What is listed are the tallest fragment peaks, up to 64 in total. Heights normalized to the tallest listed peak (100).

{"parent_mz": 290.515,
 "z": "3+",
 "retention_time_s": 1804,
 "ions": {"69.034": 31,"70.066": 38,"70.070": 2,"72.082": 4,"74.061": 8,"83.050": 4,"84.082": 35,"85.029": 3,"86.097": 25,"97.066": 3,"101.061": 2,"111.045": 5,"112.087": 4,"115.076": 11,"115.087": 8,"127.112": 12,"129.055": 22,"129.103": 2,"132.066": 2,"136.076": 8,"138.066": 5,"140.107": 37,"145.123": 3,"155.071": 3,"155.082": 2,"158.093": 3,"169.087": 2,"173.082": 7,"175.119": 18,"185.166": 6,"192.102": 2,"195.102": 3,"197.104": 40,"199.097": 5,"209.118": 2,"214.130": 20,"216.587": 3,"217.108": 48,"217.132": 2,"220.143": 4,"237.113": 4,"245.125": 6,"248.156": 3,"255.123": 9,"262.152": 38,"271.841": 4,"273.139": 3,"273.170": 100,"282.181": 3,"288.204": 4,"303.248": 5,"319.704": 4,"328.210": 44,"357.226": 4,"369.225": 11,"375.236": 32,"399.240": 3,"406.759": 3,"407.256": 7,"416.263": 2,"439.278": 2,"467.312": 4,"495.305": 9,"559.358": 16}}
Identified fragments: 175.119: y1 +R, 262.152: y2 +S, 375.236: y3 +L, 559.358: y4 +K[Propionyl], 406.759: y6++ +RP, 214.130: b2 +GR, 495.305: b4 +PK[Propionyl], 248.156: b4++, 158.093: y1-NH3, 245.125: y2-NH3, 357.226: y3-H2O, 319.704: y5-H2O++, 197.104: b2-NH3, 467.312: a4, 70.066: P immonium, 86.097: L/I immonium, 112.087: R-NH3 immonium
Sequence: GRPK[Propionyl]LSR (90%)
Formula: C37H68N14O10; Theoretical neutral mass: 868.5243 Da; Explained intensity: 35%; Bonds covered: 6 of 6; Protein: Bifunctional arginine demethylase and lysyl-hydroxylase JMJD6 (JMJD6, Q6NYC1); Location: 304-310; Organism: Homo sapiens; Neutral mass: 868.523 Da; Order not shown by the fragments: none

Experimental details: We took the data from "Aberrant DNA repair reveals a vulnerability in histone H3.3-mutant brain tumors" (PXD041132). In terms of species, the sample is from Homo sapiens. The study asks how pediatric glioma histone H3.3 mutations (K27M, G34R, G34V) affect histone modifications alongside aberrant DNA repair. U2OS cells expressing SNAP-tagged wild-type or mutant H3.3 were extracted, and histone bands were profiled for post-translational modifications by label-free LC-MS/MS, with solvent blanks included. The proteins were cleaved with trypsin. Instrument used: Q Exactive HF. Fragmentation used: HCD.